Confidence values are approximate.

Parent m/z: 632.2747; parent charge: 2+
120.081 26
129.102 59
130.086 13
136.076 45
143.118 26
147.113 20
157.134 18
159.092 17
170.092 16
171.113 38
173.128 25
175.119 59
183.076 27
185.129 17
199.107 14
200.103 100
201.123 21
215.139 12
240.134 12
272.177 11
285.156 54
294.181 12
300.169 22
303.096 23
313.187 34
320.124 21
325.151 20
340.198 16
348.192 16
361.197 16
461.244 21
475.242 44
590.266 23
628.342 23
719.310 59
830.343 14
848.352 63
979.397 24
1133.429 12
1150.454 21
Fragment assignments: 175.119 -> y1; 361.197 -> y2; 475.242 -> y3; 590.266 -> y4; 719.310 -> y5; 848.352 -> y6; 979.397 -> y7; 1150.454 -> y9; 171.113 -> b2; 285.156 -> b3; 830.343 -> y6-H2O; 1133.429 -> y9-NH3; 143.118 -> a2; 159.092 -> Imm-W
Suggested sequence: LGNMEEDNWR
How sure: confident
Modified residues: none; Molecular formula: C52H78N16O19S; Error: -0.1 ppm; Intensity explained: 42%; Bond coverage: 9 of 9; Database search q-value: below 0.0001; Protein: Succinate dehydrogenase [ubiquinone] flavoprotein subunit, mitochondrial (Sdha, Q8K2B3); Taxon: Mus musculus; Observed mass: 1262.535 Da; Order not shown by the fragments: none

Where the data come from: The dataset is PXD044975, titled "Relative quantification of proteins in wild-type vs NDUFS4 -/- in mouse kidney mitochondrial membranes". This one is from Mus musculus. Sample conditions: material: kidney mitochondrial membranes; genotype: wild type; health: healthy; time: age 4-5 weeks. The protease used was trypsin. These are HCD spectra acquired on Q Exactive HF.